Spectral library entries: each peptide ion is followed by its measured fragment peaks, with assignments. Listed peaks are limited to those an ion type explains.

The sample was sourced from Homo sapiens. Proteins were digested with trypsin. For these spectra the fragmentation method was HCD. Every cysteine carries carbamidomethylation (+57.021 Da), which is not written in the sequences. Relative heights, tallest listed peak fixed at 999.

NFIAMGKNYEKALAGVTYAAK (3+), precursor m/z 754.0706
120.082	466	immonium F
129.103	378	y1-H2O
130.087	112	y1-NH3
136.077	91	immonium Y
147.114	146	y1
186.125	85	internal GK
218.151	104	y2
234.125	999	a2
240.137	76	internal EK-H2O
258.146	113	internal EK
262.120	438	b2
289.189	122	y3
357.193	90	b3-H2O
358.177	103	b3-NH3
375.204	451	b3
452.253	141	y4
553.302	177	y5
709.394	363	y7
780.430	337	y8
842.465	98	y16^2
893.519	191	y9
907.983	96	y17^2
908.483	124	y17^2 13C
943.503	261	y18^2
964.554	306	y10
1000.043	126	y19^2
1092.651	82	y11
Estimated confidence: 99%

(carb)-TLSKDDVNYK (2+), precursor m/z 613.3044
129.102	979	y1-H2O
130.086	297	y1-NH3
136.075	642	immonium Y
145.060	363	b1
147.113	730	y1
216.134	272	internal SK
240.133	521	b2-H2O
258.142	142	b2
310.175	396	y2
424.217	235	y3
441.217	134	y7^2
484.736	573	y8^2
523.286	237	y4
541.278	309	y9^2
604.295	357	precursor-H2O^2
604.795	465	precursor-NH3^2
638.309	201	y5
753.338	649	y6
881.433	460	y7
968.467	999	y8
Estimated confidence: 99%